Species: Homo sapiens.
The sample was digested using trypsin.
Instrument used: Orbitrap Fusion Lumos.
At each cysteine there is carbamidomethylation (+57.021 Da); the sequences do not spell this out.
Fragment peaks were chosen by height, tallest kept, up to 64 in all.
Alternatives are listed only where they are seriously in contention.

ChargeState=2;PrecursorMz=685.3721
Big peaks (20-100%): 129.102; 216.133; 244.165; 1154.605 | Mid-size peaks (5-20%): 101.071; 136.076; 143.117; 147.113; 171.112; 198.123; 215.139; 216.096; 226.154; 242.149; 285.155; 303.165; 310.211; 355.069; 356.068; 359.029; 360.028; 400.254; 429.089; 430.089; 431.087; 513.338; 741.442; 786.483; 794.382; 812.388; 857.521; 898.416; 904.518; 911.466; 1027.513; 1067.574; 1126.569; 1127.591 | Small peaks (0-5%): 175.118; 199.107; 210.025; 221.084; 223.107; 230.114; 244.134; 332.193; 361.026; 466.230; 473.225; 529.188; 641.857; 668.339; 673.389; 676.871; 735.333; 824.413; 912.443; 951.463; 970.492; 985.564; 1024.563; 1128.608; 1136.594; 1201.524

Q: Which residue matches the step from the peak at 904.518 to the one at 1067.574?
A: The difference is 163.056, which corresponds to tyrosine (Y), residue mass 163.063.

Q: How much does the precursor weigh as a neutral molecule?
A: 1368.730 Da, from (m/z − 1.00728) × 2.

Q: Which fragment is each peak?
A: y1 at 147.113, y2 at 244.165, y4 at 400.254, y5 at 513.338, y7 at 741.442, y8 at 904.518, y9 at 1067.574, y10 at 1154.605, y11²⁺ at 641.857, b2 at 216.133, b3 at 303.165, b4 at 466.230, b8 at 970.492, b9 at 1027.513, b10 at 1126.569, y1-H2O at 129.102, y2-H2O at 226.154, y10-H2O at 1136.594, b2-H2O at 198.123, b2-NH3 at 199.107, b3-H2O at 285.155, int. LG-CO at 143.117, int. LG at 171.112, int. SYYD at 529.188, imm(Y) at 136.076

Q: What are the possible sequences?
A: SKSYYDILGVPK
Reliability: 99%

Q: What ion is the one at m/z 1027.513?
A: Ion b9 is the peak at m/z 1027.513: the first 9 residues (SKSYYDILG), charge 1+.